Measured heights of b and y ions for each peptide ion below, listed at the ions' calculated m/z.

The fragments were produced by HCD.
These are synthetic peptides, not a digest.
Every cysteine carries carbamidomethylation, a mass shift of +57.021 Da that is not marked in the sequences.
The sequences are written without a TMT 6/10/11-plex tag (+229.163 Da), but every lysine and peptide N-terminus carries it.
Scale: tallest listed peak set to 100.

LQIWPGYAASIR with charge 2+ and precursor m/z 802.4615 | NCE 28
[175.12, 65](y1) [288.20, 4](y2) [343.25, 77](b1) [375.24, 3](y3) [446.27, 6](y4) [471.31, 73](b2) [517.31, 11](y5) [584.40, 74](b3) [737.39, 5](y7) [770.48, 86](b4)
[834.45, 100](y8) [924.55, 5](b6) [1020.53, 52](y9) [1087.61, 5](b7) [1133.61, 26](y10) [1158.65, 6](b8) [1229.69, 6](b9) [1261.67, 44](y11) [1316.72, 6](b10) [1429.80, 14](b11)

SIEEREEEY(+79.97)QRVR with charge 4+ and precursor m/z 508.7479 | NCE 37
[175.12, 37](y1) [274.19, 17](y2) [279.68, 4](y4++) [317.20, 20](b1) [401.19, 22](y5++) [422.74, 10](b5++) [430.29, 39](b2) [448.87, 18](y9+++) [465.71, 15](y6++) [487.26, 8](b6++)
[491.89, 100](y10+++) [530.23, 10](y7++) [534.90, 2](y11+++) [551.78, 20](b7++) [558.35, 4](y4) [559.33, 70](b3) [572.60, 7](y12+++) [586.93, 23](b11+++) [594.76, 16](y8++) [616.30, 40](b8++)
[619.96, 10](b12+++) [688.37, 8](b4) [737.33, 4](y10++) [737.82, 10](b9++) [801.85, 6](y11++) [858.39, 3](y12++)

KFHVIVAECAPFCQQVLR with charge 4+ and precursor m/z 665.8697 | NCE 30
[175.12, 13](y1) [288.20, 9](y2) [291.19, 2](b3+++) [324.21, 4](b4+++) [361.91, 10](b5+++) [387.27, 6](y3) [394.93, 17](b6+++) [402.21, 3](y6++) [418.61, 9](b7+++) [436.28, 24](b3++)
[461.62, 8](b8+++) [475.75, 3](y7++) [485.82, 55](b4++) [514.97, 4](b9+++) [515.33, 10](y4) [524.27, 44](y8++) [542.36, 68](b5++) [559.79, 2](y9++) [591.89, 63](b6++) [627.41, 45](b7++)
[643.39, 17](y5) [691.93, 59](b8++) [771.95, 27](b9++) [803.42, 44](y6) [807.47, 25](b10++) [829.45, 3](b17+++) [871.56, 2](b3) [929.53, 2](b12++) [950.49, 29](y7) [970.62, 2](b4)
[1047.54, 100](y8) [1083.71, 2](b5) [1118.58, 7](y9) [1278.61, 3](y10)

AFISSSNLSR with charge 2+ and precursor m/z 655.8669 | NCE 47
[175.12, 88](y1) [262.15, 16](y2) [301.21, 91](b1) [375.24, 11](y3) [448.28, 100](b2) [489.28, 5](y4) [561.36, 40](b3) [576.31, 7](y5) [648.39, 25](b4) [663.34, 6](y6)
[735.42, 16](b5) [750.37, 15](y7) [822.46, 9](b6) [863.46, 6](y8) [936.50, 9](b7) [1010.53, 6](y9)

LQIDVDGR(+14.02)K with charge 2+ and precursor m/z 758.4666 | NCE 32
[343.25, 34](b1) [376.28, 28](y1) [409.26, 17](y5++) [471.31, 26](b2) [570.83, 9](b8++) [584.40, 10](b3) [587.34, 4](y8++) [603.41, 100](y3) [699.42, 50](b4) [718.44, 4](y4)
[798.49, 5](b5) [817.51, 31](y5) [913.52, 73](b6) [932.54, 13](y6) [1045.62, 12](y7) [1140.66, 6](b8) [1173.68, 19](y8)

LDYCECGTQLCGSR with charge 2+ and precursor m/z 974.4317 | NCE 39
[175.12, 25](y1) [319.17, 12](y3) [343.25, 37](b1) [458.28, 100](b2) [479.20, 13](y4) [592.29, 6](y5) [621.34, 19](b3) [781.38, 20](b4) [821.39, 6](y7) [878.41, 10](y8)
[910.42, 20](b5) [1038.45, 18](y9) [1127.47, 8](b7) [1167.49, 5](y10) [1228.52, 8](b8) [1327.52, 6](y11) [1356.58, 7](b9) [1490.58, 15](y12)

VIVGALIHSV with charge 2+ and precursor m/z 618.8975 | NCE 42
[205.12, 5](y2) [329.24, 38](b1) [342.18, 23](y3) [442.32, 34](b2) [541.39, 20](b3) [560.36, 1](b9++) [598.41, 43](b4) [669.45, 100](b5) [782.53, 60](b6) [895.62, 11](b7)

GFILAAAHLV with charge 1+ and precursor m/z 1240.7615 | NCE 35
[287.19, 11](b1) [368.23, 11](y3) [434.26, 59](b2) [547.34, 84](b3) [660.43, 86](b4) [731.47, 100](b5) [802.50, 99](b6) [873.54, 64](b7) [1010.60, 12](b8)

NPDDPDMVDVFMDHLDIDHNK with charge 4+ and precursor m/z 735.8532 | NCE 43
[344.21, 48](b1) [371.71, 3](y4++) [376.28, 22](y1) [428.25, 2](y5++) [441.27, 3](b2) [485.76, 3](y6++) [490.32, 35](y2) [542.30, 6](y7++) [556.29, 23](b3) [610.83, 14](y8++)
[627.38, 36](y3) [668.35, 5](y9++) [671.32, 100](b4) [733.87, 4](y10++) [742.40, 18](y4) [768.37, 1](b5) [807.40, 5](y11++) [855.49, 10](y5) [856.93, 1](y12++) [866.40, 2](y20+++)
[883.40, 73](b6) [914.45, 2](y13++) [970.52, 17](y6) [1014.44, 12](b7) [1083.60, 8](y7) [1220.66, 2](y8) [1228.54, 5](b9) [1335.69, 2](y9)

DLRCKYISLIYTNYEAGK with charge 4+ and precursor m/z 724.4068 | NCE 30
[345.20, 13](b1) [376.28, 10](y1) [398.72, 5](y5++) [433.30, 73](y2) [504.33, 100](y3) [536.65, 5](b9+++) [574.34, 19](b10+++) [628.70, 34](b11+++) [633.38, 55](y4) [662.38, 30](b12+++)
[700.40, 51](b13+++) [747.93, 9](b8++) [754.75, 27](b14+++) [796.44, 20](y5) [797.76, 55](b15+++) [804.47, 24](b9++) [821.44, 17](b16+++) [861.01, 28](b10++) [910.48, 9](y6) [942.54, 27](b11++)
[993.07, 11](b12++) [1011.53, 8](y7) [1050.09, 28](b13++) [1131.62, 6](b14++)

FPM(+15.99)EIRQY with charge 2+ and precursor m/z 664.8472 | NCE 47
[182.08, 9](y1) [310.14, 71](y2) [377.24, 100](b1) [466.24, 11](y3) [474.29, 10](b2) [579.32, 60](y4) [621.33, 5](b3) [708.37, 17](y5) [750.37, 4](b4)

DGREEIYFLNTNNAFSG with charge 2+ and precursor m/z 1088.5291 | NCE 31
[163.07, 3](y2) [310.14, 5](y3) [345.20, 27](b1) [402.22, 2](b2) [558.32, 3](b3) [609.26, 1](y6) [620.31, 15](b8++) [676.86, 12](b9++) [687.36, 5](b4) [710.31, 1](y7)
[733.88, 21](b10++) [784.40, 14](b11++) [816.40, 12](b5) [841.42, 37](b12++) [898.44, 100](b13++) [929.49, 13](b6) [933.96, 94](b14++) [937.44, 1](y9) [1007.50, 32](b15++) [1051.01, 12](b16++)
[1092.55, 14](b7) [1239.62, 12](b8) [1352.70, 13](b9) [1466.75, 9](b10) [1567.80, 3](b11) [1681.84, 2](b12) [1795.88, 2](b13) [1831.86, 3](y16) [1866.92, 1](b14)